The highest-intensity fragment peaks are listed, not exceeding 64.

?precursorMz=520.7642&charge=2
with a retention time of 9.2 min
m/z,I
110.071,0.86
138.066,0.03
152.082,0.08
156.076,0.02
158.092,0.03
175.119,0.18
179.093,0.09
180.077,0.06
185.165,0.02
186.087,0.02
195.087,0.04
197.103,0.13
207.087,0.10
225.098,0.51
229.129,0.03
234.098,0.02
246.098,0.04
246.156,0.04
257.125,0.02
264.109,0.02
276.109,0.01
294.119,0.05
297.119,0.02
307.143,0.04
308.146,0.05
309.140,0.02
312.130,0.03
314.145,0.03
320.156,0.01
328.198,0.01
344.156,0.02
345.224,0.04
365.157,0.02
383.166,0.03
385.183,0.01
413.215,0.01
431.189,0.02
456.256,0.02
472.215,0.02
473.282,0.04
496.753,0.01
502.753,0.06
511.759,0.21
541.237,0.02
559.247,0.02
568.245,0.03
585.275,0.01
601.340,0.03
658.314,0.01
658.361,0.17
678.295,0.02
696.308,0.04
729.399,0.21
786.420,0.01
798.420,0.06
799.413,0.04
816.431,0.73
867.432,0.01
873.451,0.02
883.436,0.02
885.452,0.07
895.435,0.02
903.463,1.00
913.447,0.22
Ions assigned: y1 at 175.119 | y2 at 246.156 | y3 at 345.224 | y4 at 473.282 | y5 at 601.340 | y6 at 658.361 | y7 at 729.399 | y8 at 816.431 | y9 at 903.463 | b2 at 225.098 | b3 at 312.130 | b4 at 383.166 | b6 at 568.245 | b7 at 696.308 | y1-17 at 158.092 | y2-17 at 229.129 | y3-17 at 328.198 | y4-17 at 456.256 | y8-18 at 798.420 | y9-18 at 885.452 | b2-18 at 207.087 | b3-18 at 294.119 | b4-18 at 365.157 | b7-18 at 678.295 | a2 at 197.103 | prec-18^2 at 511.759 | int(GQ) at 186.087 | int(QQ) at 257.125 | int(GQQ) at 314.145 | int(SAGQ) at 344.156 | int(AGQQ) at 385.183 | int(GQQV) at 413.215 | imm H at 110.071
Candidate: HSSAGQQVAR - 0.99
Chemical formula: C41H69N17O15; Monoisotopic mass: 1039.5159 Da; Error: -2.0 ppm; Cleavages seen: 9 of 9; Protein match: Basement membrane-specific heparan sulfate proteoglycan core protein (HSPG2, P98160); Location: 1936-1945; Measured neutral mass: 1039.514 Da; Residues the ladder does not order: none

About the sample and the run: The origin of the sample is Homo sapiens. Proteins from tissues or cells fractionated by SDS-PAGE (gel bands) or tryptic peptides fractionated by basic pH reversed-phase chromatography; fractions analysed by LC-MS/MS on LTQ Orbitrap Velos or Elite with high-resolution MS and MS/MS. The sample: clinical group: histologically normal; time: adult; material: prostate; extract: basic reversed-phase peptide fractionation; method: basic reversed-phase fractionation, LTQ Orbitrap Elite; fraction: 22. The spectra were recorded with HCD fragmentation.